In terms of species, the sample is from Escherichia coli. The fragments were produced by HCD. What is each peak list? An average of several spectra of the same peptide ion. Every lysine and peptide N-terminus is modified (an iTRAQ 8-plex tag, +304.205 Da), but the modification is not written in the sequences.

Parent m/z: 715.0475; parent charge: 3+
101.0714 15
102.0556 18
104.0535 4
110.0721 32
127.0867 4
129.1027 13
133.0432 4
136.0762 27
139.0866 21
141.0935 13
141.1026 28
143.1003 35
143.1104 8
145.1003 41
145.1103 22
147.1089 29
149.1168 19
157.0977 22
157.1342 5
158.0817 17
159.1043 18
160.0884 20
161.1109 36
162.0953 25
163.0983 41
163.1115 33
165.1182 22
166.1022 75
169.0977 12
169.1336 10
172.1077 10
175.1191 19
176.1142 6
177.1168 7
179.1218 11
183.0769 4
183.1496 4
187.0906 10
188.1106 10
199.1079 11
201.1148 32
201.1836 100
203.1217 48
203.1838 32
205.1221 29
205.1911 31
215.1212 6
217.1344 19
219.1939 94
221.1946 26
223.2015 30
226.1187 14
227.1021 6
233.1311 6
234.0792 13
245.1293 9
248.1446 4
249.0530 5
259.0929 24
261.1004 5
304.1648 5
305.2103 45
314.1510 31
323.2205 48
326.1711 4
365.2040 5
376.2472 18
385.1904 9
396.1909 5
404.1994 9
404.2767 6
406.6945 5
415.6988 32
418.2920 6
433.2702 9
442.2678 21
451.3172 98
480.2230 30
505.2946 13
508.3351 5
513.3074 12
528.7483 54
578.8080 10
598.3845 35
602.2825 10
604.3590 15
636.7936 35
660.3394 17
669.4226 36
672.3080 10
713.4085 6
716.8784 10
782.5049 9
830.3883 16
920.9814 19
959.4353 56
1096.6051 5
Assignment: HASDDEPFSALAFK
Estimated confidence: 0.99
Formula: C83[13C]14H147N23[15N]2O29
Calculated mass: 2142.1207 Da
Share of listed intensity explained: 27%
Bond coverage: 10 of 13
Protein: Elongation factor G (fusA, P0A6M8)
Species: Escherichia coli
Order not shown by the fragments: S3-D5, S9-A10
Assigned peaks: 102.06 imm E, 110.07 imm H, 305.21 intact tag, 406.69 b5-H2O++, 415.70 b5++, 442.27 b1, 451.32 y1, 480.22 b6++, 513.31 b2, 528.75 b7++, 598.38 y2, 602.28 b8++, 636.79 b9-H2O++, 669.42 y3, 672.31 b10-H2O++, 782.50 y4, 830.39 b5, 959.44 b6